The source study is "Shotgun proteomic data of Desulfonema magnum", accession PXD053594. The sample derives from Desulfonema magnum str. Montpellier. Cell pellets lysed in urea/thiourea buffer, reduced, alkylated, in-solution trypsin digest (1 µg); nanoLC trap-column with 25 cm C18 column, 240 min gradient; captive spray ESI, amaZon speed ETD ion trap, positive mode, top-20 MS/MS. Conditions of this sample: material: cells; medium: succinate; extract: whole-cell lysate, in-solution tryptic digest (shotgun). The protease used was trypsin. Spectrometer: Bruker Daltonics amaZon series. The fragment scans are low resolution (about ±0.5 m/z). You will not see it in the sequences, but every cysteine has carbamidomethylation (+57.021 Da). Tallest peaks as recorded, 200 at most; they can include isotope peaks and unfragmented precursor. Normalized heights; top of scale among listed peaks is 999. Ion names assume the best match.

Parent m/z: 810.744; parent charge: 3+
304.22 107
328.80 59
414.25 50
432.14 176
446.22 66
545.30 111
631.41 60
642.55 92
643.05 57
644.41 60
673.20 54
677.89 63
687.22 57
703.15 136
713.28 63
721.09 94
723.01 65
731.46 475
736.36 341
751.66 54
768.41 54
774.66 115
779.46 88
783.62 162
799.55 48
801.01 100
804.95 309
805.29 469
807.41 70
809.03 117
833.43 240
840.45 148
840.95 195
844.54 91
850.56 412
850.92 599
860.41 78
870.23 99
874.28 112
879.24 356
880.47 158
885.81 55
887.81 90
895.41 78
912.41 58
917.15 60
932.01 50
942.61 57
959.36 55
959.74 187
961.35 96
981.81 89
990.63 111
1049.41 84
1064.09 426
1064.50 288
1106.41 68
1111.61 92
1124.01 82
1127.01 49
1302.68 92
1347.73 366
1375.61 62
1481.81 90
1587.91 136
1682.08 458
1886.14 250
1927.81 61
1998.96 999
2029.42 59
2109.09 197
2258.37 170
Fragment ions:
304.22	y2 +ER
545.30	y4 +LQ
731.46	y6 +GE
844.54	y7 +L
959.74	y8 +D
721.09	y13²⁺
895.41	y16²⁺ +GYQ
990.63	b9
687.22	b13²⁺
736.36	b14²⁺ +V
850.92	b16²⁺ +DL
879.24	b17²⁺ +G
1886.14	b18 +E
1998.96	b19 +L
1064.09	b20²⁺ +Q
414.25	y3-H2O
713.28	y6-H2O
942.61	y8-NH3
1111.61	y10-H2O
677.89	b13-H2O²⁺
870.23	b17-H2O²⁺
2109.09	b20-H2O
432.14	y3 or b8²⁺
642.55	b6 or b12-H2O²⁺
804.95	precursor-H2O³⁺
Matches: {"RMPSAVGYQPTLAVDLGELQER": 0.90}
Chemical formula: C105H172N30O34S
Calculated mass: 2429.2373 Da
Species: Desulfonema magnum
Measured neutral mass: 2429.210 Da